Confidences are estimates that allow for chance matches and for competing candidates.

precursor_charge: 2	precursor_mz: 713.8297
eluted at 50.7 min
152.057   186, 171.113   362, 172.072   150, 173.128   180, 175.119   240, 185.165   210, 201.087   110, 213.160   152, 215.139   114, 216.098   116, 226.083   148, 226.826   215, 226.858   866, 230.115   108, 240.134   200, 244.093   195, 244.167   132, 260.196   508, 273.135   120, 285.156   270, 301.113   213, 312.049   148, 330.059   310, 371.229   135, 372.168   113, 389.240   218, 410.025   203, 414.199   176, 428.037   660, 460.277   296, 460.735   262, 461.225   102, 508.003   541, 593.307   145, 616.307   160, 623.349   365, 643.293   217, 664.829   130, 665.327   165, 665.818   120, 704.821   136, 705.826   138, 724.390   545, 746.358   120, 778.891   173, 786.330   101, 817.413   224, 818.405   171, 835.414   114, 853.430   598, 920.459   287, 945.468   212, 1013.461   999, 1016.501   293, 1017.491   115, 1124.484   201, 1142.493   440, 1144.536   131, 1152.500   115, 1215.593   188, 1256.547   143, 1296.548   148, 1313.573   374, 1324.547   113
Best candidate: LGNEC(+57.02)ETYAELK
Confidence: firm
Calculated mass: 1425.6446 Da; Error: +0.2 ppm; Explained intensity: 35%; Backbone bonds with an ion: 9 of 11; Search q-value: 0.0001; Protein's organism: Escherichia coli; Neutral mass: 1425.645 Da; Order not shown by the fragments: T7-Y8, L11-K12
Fragment assignments:
b2+	171.113
y2+	260.196
b3+	285.156
GNE internal	301.113
y3-H2O+	371.229
y3+	389.240
b4+	414.199
y4+	460.277
parent-H2O++	704.821
y6+	724.390
y7-H2O+	835.414
y7+	853.430
y8+	1013.461
y9-H2O+	1124.484
y10+	1256.547
y11-NH3+	1296.548
y11+	1313.573

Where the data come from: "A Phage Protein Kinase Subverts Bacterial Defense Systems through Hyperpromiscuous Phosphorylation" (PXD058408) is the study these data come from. Organism(s): Escherichia coli. Sample details: material: cells. Proteolysis: trypsin. The fragments were produced by HCD.